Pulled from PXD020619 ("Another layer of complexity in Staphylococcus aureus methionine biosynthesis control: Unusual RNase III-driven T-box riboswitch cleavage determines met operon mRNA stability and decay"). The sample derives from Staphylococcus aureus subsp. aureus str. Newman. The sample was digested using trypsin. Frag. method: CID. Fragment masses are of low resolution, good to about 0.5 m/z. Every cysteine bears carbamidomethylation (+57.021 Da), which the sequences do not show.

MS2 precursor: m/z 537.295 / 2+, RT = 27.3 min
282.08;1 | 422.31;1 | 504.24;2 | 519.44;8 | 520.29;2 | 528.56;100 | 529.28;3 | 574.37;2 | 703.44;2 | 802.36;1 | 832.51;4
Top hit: QLEEGKLEK
ID confidence: 0.90
Modifications: none
Formula: C46H80N12O17
Intensity explained: 85%
Bond coverage: 1 of 8
Source protein: ATP-dependent protease ATPase subunit HslU (hslU, A6QGF4)
Protein positions: 190-198
Stretches of unproven order: Q1-L2, E3-K9
Peak labels: 528.56 = parent-H2O++ | 832.51 = y7 | 529.28 = a5